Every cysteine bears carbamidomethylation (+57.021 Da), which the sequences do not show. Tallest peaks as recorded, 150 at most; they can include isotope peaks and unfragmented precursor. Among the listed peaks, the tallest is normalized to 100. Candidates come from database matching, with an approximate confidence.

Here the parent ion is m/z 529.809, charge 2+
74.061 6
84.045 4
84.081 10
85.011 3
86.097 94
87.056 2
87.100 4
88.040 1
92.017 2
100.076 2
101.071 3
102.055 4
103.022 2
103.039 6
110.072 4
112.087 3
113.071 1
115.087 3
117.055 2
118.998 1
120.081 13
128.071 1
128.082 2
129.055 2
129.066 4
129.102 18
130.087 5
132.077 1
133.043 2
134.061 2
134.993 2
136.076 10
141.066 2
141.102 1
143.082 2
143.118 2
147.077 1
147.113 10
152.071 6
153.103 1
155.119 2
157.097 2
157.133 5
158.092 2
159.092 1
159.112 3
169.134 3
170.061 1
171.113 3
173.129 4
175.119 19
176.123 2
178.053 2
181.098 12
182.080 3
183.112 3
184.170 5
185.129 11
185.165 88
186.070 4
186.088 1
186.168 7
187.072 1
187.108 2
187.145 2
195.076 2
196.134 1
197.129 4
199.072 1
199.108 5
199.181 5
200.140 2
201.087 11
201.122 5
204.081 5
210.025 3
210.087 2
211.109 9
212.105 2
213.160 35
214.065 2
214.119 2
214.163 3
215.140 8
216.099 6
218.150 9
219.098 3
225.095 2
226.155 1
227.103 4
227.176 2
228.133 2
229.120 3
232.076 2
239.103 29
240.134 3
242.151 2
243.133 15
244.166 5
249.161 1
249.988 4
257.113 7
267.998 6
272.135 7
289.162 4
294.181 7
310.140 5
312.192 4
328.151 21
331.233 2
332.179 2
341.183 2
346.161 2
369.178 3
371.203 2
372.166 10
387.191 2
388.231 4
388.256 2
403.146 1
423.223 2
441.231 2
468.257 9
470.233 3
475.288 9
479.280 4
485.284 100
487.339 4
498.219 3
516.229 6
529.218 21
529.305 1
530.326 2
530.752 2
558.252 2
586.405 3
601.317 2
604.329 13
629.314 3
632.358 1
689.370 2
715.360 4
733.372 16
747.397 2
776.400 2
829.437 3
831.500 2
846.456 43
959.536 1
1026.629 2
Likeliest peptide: VILEESGIAK
Confidence: 99%
Modified residues: none
Formula: C47H83N11O16
Monoisotopic mass: 1057.6019 Da
Taxon: Saccharomyces cerevisiae
Peak labels: imm. L/I = 86.097; a2 = 185.165; y8 = 846.456; b2 = 213.160; y1-H2O = 129.102; y7 = 733.372; y6 = 604.329; y1 = 147.113; imm. K-NH3 = 84.081; y2 = 218.150; y5 = 475.288; a2 M+1 = 186.168; y1-NH3 = 130.087; y2-NH3 = 201.122; imm. E = 102.055; imm. L/I M+1 = 87.100; imm. E-H2O = 84.045; y7-H2O = 715.360; y8-NH3 = 829.437; b2 M+1 = 214.163; int(GIA) = 242.151; y3 = 331.233; y2-H2O = 200.140; y4 = 388.256; y9 = 959.536; int(EESG) = 403.146

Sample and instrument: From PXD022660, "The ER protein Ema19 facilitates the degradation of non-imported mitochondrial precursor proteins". Species listed for the study: Chlamydomonas reinhardtii and Saccharomyces cerevisiae. Sample conditions: material: cell lysate; medium: full medium with 2% glucose; extract: GFP-Trap co-immunoprecipitation, on-bead tryptic digest. Digestion: trypsin. Which instrument? Q Exactive HF. The peak lists were processed by MaxQuant, which moves fragments of known charge to their 1+ m/z.